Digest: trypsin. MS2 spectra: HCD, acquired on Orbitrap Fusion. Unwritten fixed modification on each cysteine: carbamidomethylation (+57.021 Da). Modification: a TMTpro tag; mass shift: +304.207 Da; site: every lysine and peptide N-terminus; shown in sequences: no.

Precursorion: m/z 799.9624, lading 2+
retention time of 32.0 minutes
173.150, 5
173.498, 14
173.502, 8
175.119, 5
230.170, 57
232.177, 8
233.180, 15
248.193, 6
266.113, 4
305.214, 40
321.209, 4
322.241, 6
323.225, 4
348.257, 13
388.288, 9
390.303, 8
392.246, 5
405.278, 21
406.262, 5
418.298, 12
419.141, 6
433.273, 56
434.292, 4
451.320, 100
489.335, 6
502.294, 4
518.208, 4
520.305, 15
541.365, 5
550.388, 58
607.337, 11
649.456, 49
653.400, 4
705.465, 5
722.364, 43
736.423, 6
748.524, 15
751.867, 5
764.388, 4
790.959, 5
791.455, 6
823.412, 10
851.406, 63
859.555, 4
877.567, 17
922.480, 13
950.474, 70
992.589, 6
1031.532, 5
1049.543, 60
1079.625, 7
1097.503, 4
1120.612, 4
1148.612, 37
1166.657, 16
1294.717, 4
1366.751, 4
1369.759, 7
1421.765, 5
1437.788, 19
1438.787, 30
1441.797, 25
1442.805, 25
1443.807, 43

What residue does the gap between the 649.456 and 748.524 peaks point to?
Delta = 99.068; match: valine (V) (residue mass 99.068).

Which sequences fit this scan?
1. QSSDEVVVK - 0.99

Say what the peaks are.
cleaved tag (305.214) | a1 (405.278) | int SSDE (419.141) | b1 (433.273) | y1-NH3 (434.292) | y1 (451.320) | b2-H2O (502.294) | b2 (520.305) | y2 (550.388) | b3 (607.337) | y3 (649.456) | b4 (722.364) | y4 (748.524) | parent-H2O++ (790.959) | parent-NH3++ (791.455) | a5 (823.412) | b5 (851.406) | y5-H2O (859.555) | y5 (877.567) | a6 (922.480) | b6 (950.474) | y6 (992.589) | b7-H2O (1031.532) | b7 (1049.543) | y7 (1079.625) | a8 (1120.612) | b8 (1148.612) | y8 (1166.657)

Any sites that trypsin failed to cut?
There are none.